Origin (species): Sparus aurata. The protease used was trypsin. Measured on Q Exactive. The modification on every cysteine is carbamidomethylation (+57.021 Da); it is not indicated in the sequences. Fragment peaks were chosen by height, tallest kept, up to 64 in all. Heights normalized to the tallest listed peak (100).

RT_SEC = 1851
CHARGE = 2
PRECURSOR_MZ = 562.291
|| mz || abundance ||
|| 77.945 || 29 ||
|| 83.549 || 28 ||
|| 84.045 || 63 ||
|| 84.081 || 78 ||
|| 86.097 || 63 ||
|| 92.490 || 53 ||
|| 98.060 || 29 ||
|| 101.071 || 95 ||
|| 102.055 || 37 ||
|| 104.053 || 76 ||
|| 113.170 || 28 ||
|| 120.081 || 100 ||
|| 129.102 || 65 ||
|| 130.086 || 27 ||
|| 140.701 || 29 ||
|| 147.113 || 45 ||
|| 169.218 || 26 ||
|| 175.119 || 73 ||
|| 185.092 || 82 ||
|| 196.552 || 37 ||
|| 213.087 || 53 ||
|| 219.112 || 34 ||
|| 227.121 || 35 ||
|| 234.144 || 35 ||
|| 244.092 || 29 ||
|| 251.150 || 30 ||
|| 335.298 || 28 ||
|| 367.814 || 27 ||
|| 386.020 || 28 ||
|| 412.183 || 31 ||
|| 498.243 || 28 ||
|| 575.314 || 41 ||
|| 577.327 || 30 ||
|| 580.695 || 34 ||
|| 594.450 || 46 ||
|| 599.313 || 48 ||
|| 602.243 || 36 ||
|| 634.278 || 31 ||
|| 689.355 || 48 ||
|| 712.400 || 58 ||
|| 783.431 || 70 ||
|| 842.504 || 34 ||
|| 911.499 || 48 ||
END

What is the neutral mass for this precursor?
A neutral mass of 1122.567 Da follows from (m/z − 1.00728) × 2.

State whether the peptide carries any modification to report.
No modifications to list.

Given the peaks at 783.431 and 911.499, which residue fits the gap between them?
For a gap of 128.068, the match is glutamine (Q), with residue mass 128.059.

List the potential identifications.
DPQALSDHLK (confidence 99%)

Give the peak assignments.
84.045 is imm. Q-NH3; 84.081 is imm. K-NH3; 86.097 is imm. L/I; 101.071 is imm. Q; 129.102 is y1-H2O; 130.086 is y1-NH3; 147.113 is y1; 185.092 is a2; 213.087 is b2; 412.183 is b4; 599.313 is y5; 712.400 is y6; 783.431 is y7; 911.499 is y8

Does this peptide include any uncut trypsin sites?
Zero.